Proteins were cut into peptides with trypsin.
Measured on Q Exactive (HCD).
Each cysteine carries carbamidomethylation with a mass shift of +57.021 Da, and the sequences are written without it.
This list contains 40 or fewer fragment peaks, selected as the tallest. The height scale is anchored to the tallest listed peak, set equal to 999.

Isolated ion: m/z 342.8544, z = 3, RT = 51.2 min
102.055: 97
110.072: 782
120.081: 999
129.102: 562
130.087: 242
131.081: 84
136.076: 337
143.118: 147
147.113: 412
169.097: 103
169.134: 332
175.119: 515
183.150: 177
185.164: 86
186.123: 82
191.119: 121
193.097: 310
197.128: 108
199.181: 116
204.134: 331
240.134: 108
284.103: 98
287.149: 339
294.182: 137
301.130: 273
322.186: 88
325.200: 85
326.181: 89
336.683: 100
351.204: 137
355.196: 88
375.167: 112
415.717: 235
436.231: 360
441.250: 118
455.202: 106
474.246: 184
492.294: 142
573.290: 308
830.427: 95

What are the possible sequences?
PVSAVHFNR
Conf.: confident

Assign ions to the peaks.
Imm-F	120.081
Imm-H	110.072
y1+	175.119
y3+	436.231
y4++	287.149
a2+	169.134
y4+	573.290
y7++	415.717
b2+	197.128
y5++	336.683
y7+	830.427
b4+	355.196